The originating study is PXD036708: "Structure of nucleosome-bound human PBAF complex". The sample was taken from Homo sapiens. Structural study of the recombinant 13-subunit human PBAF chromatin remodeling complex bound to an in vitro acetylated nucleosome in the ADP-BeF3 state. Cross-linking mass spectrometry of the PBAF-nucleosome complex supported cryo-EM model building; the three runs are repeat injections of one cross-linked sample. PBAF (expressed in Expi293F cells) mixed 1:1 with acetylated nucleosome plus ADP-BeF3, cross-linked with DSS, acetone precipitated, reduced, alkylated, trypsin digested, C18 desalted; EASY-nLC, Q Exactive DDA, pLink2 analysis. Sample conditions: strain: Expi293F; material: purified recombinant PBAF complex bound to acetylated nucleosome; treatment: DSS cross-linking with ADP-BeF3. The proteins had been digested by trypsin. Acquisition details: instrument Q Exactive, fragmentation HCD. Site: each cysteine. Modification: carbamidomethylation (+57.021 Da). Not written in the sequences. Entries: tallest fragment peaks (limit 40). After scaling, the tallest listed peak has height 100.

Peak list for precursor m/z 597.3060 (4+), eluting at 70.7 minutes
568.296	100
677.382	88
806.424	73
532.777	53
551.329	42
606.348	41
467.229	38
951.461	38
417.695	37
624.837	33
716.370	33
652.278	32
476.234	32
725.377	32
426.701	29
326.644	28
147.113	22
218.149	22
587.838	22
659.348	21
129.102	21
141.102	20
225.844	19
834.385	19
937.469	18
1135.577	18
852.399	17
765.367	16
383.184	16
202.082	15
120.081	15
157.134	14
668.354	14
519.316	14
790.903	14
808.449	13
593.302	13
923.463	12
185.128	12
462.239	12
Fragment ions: 129.102 -> y1-H2O, 147.113 -> y1, 157.134 -> int. LA-CO, 185.128 -> int. LA, 202.082 -> int. SN, 218.149 -> y2, 326.644 -> b5²⁺, 383.184 -> b6²⁺, 417.695 -> b7-H2O²⁺, 426.701 -> b7²⁺, 467.229 -> b8-H2O²⁺, 476.234 -> b8²⁺, 519.316 -> y5, 532.777 -> b9²⁺, 568.296 -> b10²⁺, 606.348 -> y6, 624.837 -> b11²⁺, 652.278 -> b5, 659.348 -> b12-H2O²⁺, 668.354 -> b12²⁺, 677.382 -> y7, 716.370 -> b13-H2O²⁺, 725.377 -> b13²⁺, 765.367 -> b6, 790.903 -> b14²⁺, 806.424 -> y8, 834.385 -> b7-H2O, 852.399 -> b7, 923.463 -> a8, 937.469 -> y9, 951.461 -> b8, 1135.577 -> b10
Assignment: RHENN(+0.98)LSVLAISNMEASSTLAK
How sure: possible
Alternatives: RHEN(+0.98)NLSVLAISNMEASSTLAK - possible
The site of the modification is ambiguous.
Protein: AT-rich interactive domain-containing protein 2 (ARID2, Q68CP9)
Protein's organism: Homo sapiens
Precursor neutral mass: 2385.195 Da